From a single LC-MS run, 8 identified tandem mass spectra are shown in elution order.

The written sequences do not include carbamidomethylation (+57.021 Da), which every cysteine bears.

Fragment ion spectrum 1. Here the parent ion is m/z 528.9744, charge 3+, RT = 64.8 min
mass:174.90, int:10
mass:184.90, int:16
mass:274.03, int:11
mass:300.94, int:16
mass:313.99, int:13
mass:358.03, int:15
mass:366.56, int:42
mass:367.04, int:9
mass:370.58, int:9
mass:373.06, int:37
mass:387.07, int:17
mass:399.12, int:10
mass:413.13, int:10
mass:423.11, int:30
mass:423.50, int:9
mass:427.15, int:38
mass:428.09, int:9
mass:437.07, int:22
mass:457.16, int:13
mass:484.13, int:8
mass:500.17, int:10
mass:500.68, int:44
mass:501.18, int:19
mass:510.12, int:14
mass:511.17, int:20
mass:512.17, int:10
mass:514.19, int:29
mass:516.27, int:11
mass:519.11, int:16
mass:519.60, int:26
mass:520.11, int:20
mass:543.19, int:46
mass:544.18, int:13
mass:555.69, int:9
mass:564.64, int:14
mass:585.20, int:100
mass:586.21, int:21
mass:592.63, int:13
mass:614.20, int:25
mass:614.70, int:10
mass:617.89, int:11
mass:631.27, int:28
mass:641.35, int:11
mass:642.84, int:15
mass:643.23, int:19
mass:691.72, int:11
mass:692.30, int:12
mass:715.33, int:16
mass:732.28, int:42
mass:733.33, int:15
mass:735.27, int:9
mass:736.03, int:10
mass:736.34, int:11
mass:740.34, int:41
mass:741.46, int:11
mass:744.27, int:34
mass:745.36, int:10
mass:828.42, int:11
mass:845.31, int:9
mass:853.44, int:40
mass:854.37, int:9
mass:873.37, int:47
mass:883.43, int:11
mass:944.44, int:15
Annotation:
y7: 585.20
b10++: 500.68
y8: 732.28
y8++: 366.56
b8: 740.34
b9: 853.44
b9++: 427.15
y9++: 423.11
b13++: 614.20
y7 13C: 586.21
y6-NH3: 511.17
b14++: 643.23
y4: 358.03
y10: 944.44
y8 13C: 733.33
b12++: 564.64
y5: 457.16
b8 13C: 741.46
b7: 641.35
y9: 845.31
b9 13C: 854.37
b8++: 370.58
ID: KALAADAVLFGAVGGPK
Confidence: 0.90
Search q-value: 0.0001

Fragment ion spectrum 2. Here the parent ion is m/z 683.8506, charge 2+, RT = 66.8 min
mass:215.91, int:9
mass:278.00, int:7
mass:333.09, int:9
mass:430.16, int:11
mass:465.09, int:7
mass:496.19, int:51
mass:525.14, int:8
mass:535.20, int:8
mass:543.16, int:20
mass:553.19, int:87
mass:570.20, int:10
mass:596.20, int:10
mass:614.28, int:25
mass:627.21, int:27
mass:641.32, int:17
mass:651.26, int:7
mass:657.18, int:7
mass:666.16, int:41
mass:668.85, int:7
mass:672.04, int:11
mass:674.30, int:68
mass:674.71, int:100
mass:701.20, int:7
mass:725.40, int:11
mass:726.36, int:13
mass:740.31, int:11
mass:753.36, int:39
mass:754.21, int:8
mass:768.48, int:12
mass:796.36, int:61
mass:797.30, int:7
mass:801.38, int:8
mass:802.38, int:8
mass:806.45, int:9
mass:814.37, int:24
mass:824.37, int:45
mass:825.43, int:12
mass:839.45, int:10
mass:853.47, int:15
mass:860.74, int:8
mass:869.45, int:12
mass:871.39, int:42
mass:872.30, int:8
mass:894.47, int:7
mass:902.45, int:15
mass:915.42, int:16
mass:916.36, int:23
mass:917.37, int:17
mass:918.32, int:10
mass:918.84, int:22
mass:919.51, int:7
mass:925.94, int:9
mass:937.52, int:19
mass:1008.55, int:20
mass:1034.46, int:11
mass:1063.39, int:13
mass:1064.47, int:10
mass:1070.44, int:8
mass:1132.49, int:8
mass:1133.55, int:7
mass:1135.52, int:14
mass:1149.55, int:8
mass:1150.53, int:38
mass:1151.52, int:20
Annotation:
p-H2O++: 674.71
y5: 553.19
b9-H2O: 796.36
y4: 496.19
y8: 824.37
b10: 871.39
y6: 666.16
y7: 753.36
b7: 614.28
b9: 814.37
y10: 1008.55
b6: 543.16
y9: 937.52
b10-H2O: 853.47
b12: 1135.52
y8 13C: 825.43
b5: 430.16
b11: 1034.46
b7-H2O: 596.20
y3: 333.09
b10 13C: 872.30
b6-H2O: 525.14
y5-H2O: 535.20
y7 13C: 754.21
b9-H2O 13C: 797.30
b8: 701.20
ID: DATAAIASLGYTGR
Confidence: 0.99
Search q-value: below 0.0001

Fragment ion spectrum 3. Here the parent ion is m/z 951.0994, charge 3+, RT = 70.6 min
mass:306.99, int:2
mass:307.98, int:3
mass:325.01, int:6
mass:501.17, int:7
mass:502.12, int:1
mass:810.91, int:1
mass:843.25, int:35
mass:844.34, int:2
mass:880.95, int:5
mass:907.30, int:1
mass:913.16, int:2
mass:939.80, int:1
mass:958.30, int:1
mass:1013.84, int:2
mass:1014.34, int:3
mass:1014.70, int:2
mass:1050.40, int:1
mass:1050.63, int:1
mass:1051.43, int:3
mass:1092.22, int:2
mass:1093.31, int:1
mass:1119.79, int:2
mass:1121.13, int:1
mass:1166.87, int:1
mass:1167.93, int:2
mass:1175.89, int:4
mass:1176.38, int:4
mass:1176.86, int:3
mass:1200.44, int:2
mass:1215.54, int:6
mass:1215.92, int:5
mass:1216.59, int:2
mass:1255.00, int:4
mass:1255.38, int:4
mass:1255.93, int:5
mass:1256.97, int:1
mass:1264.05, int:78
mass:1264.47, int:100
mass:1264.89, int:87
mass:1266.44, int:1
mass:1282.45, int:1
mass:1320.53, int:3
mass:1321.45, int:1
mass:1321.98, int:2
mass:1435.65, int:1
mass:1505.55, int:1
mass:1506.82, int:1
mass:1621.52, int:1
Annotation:
y22++: 1264.47
y22+++: 843.25
y5: 501.17
b3: 325.01
y23+++: 880.95
y22-H2O++: 1255.00
b20++: 1176.38
y23++: 1320.53
y18++: 1051.43
y13: 1435.65
y5 13C: 502.12
ID: NPIPPTMWSYNDAVQDDKYDPDAAK
Confidence: 0.90
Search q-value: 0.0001

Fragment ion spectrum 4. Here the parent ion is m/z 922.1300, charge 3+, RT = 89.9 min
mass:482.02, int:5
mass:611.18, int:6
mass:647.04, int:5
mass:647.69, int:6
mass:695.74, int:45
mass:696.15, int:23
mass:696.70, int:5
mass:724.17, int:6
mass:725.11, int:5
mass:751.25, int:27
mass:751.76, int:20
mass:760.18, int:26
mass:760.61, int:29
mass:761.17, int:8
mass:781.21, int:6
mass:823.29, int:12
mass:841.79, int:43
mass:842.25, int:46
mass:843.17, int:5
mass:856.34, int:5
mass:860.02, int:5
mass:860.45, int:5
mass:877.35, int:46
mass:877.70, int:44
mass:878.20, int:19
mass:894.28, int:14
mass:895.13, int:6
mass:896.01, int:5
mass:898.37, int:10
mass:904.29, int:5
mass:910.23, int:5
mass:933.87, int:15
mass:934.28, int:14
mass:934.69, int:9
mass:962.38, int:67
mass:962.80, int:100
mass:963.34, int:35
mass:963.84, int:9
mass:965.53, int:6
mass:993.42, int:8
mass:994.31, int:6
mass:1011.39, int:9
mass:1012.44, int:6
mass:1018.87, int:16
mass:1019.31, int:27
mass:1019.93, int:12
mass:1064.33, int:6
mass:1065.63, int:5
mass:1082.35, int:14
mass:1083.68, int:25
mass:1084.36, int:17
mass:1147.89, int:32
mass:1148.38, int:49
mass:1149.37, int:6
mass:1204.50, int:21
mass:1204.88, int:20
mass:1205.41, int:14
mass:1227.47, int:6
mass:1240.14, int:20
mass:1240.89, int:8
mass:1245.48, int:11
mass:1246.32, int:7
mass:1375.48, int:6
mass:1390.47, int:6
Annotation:
y17++: 962.80
y20++: 1148.38
y14++: 842.25
y15++: 877.35
y12++: 695.74
y13++: 760.61
y18++: 1019.31
y19++: 1083.68
y21++: 1204.50
y22++: 1240.14
y16++: 933.87
y8: 894.28
b12 or b23++: 1245.48
b9: 898.37
b10: 1011.39
y9: 993.42
y8 13C: 895.13
y9 13C: 994.31
b10 13C: 1012.44
ID: VSVALEELGLAYEPHYVSFAANEQK
Confidence: 0.99
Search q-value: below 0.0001

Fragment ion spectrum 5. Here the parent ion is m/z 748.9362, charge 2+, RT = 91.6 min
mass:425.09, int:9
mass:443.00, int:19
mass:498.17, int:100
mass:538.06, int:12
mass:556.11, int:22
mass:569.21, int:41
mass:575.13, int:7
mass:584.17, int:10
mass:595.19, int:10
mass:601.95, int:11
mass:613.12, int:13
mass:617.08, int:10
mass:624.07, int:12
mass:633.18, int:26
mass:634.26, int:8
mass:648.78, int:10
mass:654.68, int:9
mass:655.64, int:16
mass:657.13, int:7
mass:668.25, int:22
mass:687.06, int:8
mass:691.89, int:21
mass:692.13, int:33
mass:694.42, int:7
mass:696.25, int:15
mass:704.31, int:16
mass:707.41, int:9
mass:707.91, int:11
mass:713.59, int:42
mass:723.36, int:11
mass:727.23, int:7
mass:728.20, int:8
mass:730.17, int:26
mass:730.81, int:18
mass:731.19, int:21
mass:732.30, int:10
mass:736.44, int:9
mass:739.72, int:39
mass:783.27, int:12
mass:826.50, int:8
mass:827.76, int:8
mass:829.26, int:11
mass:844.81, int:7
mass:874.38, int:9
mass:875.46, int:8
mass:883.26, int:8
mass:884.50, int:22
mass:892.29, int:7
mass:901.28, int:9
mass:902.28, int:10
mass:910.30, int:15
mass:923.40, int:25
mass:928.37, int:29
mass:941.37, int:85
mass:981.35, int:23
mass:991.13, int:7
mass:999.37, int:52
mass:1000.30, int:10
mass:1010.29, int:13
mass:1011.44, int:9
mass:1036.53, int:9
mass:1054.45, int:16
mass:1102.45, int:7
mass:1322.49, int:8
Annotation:
y4: 498.17
y9: 941.37
b10: 999.37
y5: 569.21
p-H2O++: 739.72
b9: 928.37
y9-H2O: 923.40
b10-H2O: 981.35
y8: 884.50
b5: 556.11
y6: 668.25
b4: 443.00
y10: 1054.45
b9-H2O: 910.30
b7-H2O: 696.25
b6: 613.12
y7: 783.27
b8: 829.26
y12++: 648.78
y11++: 584.17
b6-H2O: 595.19
b10 13C: 1000.30
b4-H2O: 425.09
b13: 1322.49
y11-H2O++: 575.13
ID: SIELLGTDVAPIIR
Confidence: 0.99
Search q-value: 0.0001

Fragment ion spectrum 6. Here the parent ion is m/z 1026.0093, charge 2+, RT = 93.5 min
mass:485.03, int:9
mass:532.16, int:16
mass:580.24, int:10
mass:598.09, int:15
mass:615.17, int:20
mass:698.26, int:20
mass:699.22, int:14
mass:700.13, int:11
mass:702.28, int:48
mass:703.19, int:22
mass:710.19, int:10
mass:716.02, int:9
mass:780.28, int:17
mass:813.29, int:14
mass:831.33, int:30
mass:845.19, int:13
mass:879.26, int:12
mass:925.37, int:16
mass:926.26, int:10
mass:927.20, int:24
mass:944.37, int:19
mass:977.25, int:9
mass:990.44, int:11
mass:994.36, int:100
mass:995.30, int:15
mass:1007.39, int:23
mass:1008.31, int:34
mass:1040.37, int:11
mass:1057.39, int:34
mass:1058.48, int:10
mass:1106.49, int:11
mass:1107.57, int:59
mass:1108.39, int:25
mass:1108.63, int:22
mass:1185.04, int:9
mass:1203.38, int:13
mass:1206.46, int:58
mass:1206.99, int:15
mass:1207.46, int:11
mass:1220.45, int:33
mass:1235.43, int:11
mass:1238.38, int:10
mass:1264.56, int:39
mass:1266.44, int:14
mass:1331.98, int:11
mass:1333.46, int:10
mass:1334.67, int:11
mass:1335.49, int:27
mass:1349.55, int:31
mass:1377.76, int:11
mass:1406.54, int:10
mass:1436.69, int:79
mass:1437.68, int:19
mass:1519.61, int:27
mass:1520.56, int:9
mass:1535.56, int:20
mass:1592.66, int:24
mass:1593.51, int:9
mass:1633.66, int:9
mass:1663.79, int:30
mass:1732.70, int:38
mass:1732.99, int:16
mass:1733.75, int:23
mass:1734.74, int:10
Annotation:
y9: 994.36
y13: 1436.69
y10: 1107.57
y11: 1206.46
y7: 702.28
b17: 1732.70
b11: 1057.39
b12: 1220.45
b13: 1349.55
y16: 1663.79
y8: 831.33
y12: 1335.49
b15: 1519.61
y10 13C: 1108.39
y15: 1592.66
y7 13C: 703.19
y14: 1535.56
b7: 615.17
b8-H2O: 698.26
y13 13C: 1437.68
b10: 944.37
y5: 532.16
y9 13C: 995.30
b7-NH3: 598.09
y8-H2O: 813.29
b12-NH3: 1203.38
b9: 845.19
b11-NH3: 1040.37
y19++: 990.44
b14: 1406.54
y17: 1734.74
b11 13C: 1058.48
b15 13C: 1520.56
y15 13C: 1593.51
b16: 1633.66
ID: AMNAAGVTEVIYEGINVGDK
Confidence: 0.99
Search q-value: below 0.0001

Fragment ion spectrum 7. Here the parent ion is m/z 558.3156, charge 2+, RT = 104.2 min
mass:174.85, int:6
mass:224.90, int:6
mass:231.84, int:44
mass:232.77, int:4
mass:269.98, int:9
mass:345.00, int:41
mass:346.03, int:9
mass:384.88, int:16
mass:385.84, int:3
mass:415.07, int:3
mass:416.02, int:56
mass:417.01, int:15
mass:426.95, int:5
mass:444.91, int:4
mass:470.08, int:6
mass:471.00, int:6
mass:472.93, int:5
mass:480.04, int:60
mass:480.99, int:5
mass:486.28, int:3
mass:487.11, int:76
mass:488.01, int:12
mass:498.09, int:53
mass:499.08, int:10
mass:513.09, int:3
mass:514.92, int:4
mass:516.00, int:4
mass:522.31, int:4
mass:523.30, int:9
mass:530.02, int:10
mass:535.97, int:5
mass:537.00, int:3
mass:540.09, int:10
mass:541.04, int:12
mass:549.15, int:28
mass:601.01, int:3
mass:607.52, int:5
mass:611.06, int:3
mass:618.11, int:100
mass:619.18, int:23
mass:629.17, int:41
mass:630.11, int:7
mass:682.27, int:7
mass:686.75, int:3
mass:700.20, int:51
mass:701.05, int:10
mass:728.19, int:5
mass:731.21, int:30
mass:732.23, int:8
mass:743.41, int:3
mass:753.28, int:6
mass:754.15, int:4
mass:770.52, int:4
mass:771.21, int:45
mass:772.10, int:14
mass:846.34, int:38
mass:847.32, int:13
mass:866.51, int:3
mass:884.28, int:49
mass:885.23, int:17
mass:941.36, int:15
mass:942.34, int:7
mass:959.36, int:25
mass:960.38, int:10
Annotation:
y6: 618.11
y5: 487.11
y9++: 480.04
y4: 416.02
b5: 498.09
b7: 700.20
b9: 884.28
b8: 771.21
y2: 231.84
y3: 345.00
b6: 629.17
y8: 846.34
y7: 731.21
p-H2O++: 549.15
y9: 959.36
y6 13C: 619.18
b9 13C: 885.23
b4: 384.88
b10: 941.36
y4 13C: 417.01
b8 13C: 772.10
y8 13C: 847.32
y5 13C: 488.01
b5 13C: 499.08
b7 13C: 701.05
y9 13C: 960.38
b3: 269.98
y7 13C: 732.23
b6 13C: 630.11
b7-H2O: 682.27
y1: 174.85
b8-H2O: 753.28
b6-H2O: 611.06
b4 13C: 385.84
ID: GVLDLMAALGR
Confidence: 0.99
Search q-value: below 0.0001

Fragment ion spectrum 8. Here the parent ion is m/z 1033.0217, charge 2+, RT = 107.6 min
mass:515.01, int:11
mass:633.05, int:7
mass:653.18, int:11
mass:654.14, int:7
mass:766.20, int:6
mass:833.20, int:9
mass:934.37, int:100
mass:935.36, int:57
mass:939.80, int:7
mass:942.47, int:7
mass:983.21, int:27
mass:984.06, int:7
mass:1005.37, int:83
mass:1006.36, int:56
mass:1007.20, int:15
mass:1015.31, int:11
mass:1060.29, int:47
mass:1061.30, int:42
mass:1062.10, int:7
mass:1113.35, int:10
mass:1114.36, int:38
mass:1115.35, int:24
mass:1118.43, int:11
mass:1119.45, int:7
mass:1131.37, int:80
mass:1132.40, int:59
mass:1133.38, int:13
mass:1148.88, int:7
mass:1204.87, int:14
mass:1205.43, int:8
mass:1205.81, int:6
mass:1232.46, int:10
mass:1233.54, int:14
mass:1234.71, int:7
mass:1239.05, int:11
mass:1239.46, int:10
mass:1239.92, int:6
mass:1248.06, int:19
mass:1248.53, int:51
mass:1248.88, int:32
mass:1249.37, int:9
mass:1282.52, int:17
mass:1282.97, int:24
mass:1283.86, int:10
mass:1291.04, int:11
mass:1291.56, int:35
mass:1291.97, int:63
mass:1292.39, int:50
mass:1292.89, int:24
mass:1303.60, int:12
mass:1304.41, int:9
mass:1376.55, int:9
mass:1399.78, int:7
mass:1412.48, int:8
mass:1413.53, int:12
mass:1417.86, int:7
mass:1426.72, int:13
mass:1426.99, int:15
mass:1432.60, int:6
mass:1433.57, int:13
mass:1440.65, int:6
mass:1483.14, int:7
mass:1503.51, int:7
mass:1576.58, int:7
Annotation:
y10: 934.37
y11: 1005.37
b10: 1131.37
b10 13C: 1132.40
y10 13C: 935.36
y11 13C: 1006.36
b9: 1060.29
b10-NH3: 1114.36
b10-NH3 13C: 1115.35
b12-NH3: 1282.52
y14: 1303.60
y12: 1118.43
y7: 653.18
y13: 1232.46
b10-H2O: 1113.35
y14 13C: 1304.41
b7: 833.20
b13: 1412.48
y16: 1503.51
b5: 633.05
y12 13C: 1119.45
y15: 1432.60
y8: 766.20
ID: DFWLAEANLAPAIYGGGATK
Confidence: 0.90
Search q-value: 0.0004

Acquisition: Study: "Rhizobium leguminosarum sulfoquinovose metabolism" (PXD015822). The sample was prepared from Rhizobium cf. leguminosarum. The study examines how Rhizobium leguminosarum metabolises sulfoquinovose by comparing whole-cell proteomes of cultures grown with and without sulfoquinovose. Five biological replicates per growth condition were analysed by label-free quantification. Recorded for this sample: material: whole cell lysate; treatment: sulfoquinovose. Enzymatic digestion was performed using trypsin. Fragmentation was carried out by CID, with LTQ Orbitrap Elite as the instrument. Expect fragment mass errors of up to 0.5 m/z.